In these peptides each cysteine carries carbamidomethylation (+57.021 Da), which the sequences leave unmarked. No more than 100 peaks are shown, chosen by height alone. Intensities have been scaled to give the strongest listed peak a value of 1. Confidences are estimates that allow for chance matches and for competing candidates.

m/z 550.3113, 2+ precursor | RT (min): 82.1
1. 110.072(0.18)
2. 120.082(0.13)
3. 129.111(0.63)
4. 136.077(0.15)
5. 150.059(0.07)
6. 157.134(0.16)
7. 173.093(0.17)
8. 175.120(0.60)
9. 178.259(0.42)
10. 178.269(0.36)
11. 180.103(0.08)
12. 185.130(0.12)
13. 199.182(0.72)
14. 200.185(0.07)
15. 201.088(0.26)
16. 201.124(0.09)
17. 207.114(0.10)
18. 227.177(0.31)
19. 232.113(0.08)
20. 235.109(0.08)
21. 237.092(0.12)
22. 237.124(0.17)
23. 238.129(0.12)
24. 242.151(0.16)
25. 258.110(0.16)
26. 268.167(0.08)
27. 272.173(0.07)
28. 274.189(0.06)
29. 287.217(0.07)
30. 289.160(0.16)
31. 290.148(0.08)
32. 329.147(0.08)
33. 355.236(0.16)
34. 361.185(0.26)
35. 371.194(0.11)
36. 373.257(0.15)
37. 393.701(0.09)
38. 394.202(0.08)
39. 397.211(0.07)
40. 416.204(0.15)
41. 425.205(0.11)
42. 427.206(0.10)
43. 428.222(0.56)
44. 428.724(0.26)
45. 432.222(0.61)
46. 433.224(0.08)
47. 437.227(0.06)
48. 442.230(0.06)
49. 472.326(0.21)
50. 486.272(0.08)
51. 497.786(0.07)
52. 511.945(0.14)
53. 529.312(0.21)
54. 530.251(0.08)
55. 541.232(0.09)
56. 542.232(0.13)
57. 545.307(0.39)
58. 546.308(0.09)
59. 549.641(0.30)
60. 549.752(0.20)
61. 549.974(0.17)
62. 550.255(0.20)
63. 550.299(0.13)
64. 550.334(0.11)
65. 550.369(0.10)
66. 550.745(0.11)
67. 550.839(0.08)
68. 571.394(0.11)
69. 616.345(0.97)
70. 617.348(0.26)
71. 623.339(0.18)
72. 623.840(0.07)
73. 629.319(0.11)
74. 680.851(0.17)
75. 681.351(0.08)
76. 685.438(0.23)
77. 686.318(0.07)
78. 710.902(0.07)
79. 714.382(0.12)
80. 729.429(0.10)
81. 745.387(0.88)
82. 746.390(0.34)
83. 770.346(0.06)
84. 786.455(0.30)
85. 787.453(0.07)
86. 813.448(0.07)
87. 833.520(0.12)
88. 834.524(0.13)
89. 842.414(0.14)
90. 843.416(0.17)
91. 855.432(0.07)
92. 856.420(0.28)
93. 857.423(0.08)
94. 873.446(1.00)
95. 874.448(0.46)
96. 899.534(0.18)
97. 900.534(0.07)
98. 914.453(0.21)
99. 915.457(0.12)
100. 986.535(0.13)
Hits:
  LLQEALAADR - 0.99
Molecular formula: C47H82N14O16 | Share of listed intensity explained: 52% | Bond coverage: 9 of 9 | Source protein: Hypothetical conserved protein (RHE_PD00232, Q8KLC1) | Neutral mass: 1098.608 Da | Stretches of unproven order: none
Matched peaks: 175.120: y1, 290.148: y2, 361.185: y3, 432.222: y4, 545.307: y5, 616.345: y6, 745.387: y7, 873.446: y8, 437.227: y8^2+, 986.535: y9, 227.177: b2, 355.236: b3, 855.432: y8-H2O, 856.420: y8-NH3, 428.222: y8-H2O^2+, 199.182: a2, 157.134: internal-AL-CO, 173.093: internal-EA-CO, 185.130: internal-AL, 201.088: internal-EA, 242.151: internal-LQ, 258.110: internal-QE, 329.147: internal-QEA, 371.194: internal-LQE, 442.230: internal-LQEA, 200.185: a2 iso1, 428.724: y8-H2O^2+ iso1, 433.224: y4 iso1, 546.308: y5 iso1, 617.348: y6 iso1, 746.390: y7 iso1, 857.423: y8-NH3 iso1, 874.448: y8 iso1

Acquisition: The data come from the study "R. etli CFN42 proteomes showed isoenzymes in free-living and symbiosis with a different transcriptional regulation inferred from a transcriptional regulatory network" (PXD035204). Origin (species): Rhizobium etli CFN 42. The proteins had been digested by trypsin. The peptide ions were fragmented by HCD; the mass spectrometer was LTQ.